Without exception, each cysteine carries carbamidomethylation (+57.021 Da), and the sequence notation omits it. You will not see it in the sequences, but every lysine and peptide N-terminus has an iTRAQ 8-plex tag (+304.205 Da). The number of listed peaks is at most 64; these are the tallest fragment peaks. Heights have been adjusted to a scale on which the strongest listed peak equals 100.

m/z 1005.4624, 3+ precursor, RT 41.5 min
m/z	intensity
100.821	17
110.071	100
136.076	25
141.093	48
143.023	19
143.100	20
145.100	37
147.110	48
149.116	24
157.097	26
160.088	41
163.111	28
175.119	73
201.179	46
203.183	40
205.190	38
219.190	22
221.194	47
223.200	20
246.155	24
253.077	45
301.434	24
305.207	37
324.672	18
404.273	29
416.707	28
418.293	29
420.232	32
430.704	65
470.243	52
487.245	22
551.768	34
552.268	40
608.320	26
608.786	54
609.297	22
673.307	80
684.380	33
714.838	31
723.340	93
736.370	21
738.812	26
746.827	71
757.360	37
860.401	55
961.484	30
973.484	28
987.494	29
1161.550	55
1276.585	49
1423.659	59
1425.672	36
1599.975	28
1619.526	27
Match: STDDHLENEM(+15.99)VFDSNFETLSHAR
How sure: confident
Modifications: oxidation on M10
Formula: C120[13C]7H192N35[15N]O47S
Calculated monoisotopic mass: 3013.3666 Da
Precursor mass error: -0.4 ppm
Explained intensity: 49%
Bonds covered: 15 of 22
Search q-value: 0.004
Measured neutral mass: 3013.365 Da
Order taken from the database: S1-D3, S14-E17, T18-L19, S20-H21
Ion assignments: 110.07 is immonium H, 175.12 is y1, 246.16 is y2, 430.70 is b5^2+, 470.24 is y4, 487.25 is b6^2+, 551.77 is b7^2+, 552.27 is b7^2+ M+1, 608.32 is b3, 608.79 is b8^2+, 673.31 is b9^2+, 684.38 is y6, 723.34 is b4, 746.83 is b10^2+, 860.40 is b5, 973.48 is b6, 1161.55 is y10, 1276.59 is y11, 1423.66 is y12

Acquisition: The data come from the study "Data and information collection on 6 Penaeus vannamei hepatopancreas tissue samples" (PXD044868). Sample source (organism): Penaeus vannamei. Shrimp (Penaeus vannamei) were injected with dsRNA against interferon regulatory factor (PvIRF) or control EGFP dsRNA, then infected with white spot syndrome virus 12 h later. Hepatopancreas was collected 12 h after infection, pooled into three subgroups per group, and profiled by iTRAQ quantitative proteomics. Sample conditions: material: hepatopancreas; treatment: white spot syndrome virus infection; time: 12 h post infection. For digestion, trypsin was used. Instrument for these spectra: Q Exactive HF.